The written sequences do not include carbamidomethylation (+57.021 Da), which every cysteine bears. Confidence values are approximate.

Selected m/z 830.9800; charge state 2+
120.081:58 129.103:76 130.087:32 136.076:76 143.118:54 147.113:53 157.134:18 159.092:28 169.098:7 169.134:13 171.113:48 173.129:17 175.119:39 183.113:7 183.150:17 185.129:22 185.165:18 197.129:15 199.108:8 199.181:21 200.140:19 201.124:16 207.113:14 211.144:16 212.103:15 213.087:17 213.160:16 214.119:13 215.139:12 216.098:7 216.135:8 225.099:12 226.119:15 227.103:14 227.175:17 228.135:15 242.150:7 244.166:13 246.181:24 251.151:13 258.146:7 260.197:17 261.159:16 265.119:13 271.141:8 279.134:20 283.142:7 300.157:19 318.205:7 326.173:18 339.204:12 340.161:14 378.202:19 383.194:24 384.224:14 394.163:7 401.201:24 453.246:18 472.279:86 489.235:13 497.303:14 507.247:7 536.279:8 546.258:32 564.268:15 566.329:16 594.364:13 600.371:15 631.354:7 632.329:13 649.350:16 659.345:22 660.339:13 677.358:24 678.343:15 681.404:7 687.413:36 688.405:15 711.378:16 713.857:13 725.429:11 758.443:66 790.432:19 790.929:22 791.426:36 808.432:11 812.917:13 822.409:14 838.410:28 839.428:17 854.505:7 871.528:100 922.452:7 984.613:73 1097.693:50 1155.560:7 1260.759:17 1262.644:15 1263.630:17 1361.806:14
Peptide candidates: {"GIETYLIIASKPEVK": "99%"}
Molecular formula: C77H129N17O23
Share of listed intensity explained: 56%
From protein: Adenylate cyclase type 3 (ADCY3, O60266)
Neutral mass: 1659.945 Da
Residues the ladder does not order: G1-I2, P12-E13
Peak annotations:
m/z 147.113: y1
m/z 246.181: y2
m/z 472.279: y4
m/z 600.371: y5
m/z 687.413: y6
m/z 758.443: y7
m/z 871.528: y8
m/z 984.613: y9
m/z 1097.693: y10
m/z 1260.759: y11
m/z 1361.806: y12
m/z 681.404: y12(2+)
m/z 171.113: b2
m/z 300.157: b3
m/z 401.201: b4
m/z 564.268: b5
m/z 677.358: b6
m/z 790.432: b7
m/z 129.103: y1-18
m/z 130.087: y1-17
m/z 854.505: y8-17
m/z 383.194: b4-18
m/z 546.258: b5-18
m/z 659.345: b6-18
m/z 143.118: a2
m/z 157.134: IA-28 internal
m/z 185.129: IA internal
m/z 199.108: PE-28 internal
m/z 199.181: LI-28 internal
m/z 216.135: SK internal
m/z 227.103: PE internal
m/z 227.175: LI internal
m/z 265.119: TY internal
m/z 326.173: PEV internal
m/z 378.202: TYL internal
m/z 384.224: ASKP internal
m/z 394.163: ETY internal
m/z 507.247: IETY internal
m/z 136.076: imm(Y)

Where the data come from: Sample: Homo sapiens. Sample details: run type: fraction series; strain: HEK293; material: cells; dose: 250 µg peptide; fraction: 05. Peptides were produced with trypsin as the protease. The technique used to fragment the peptides was HCD.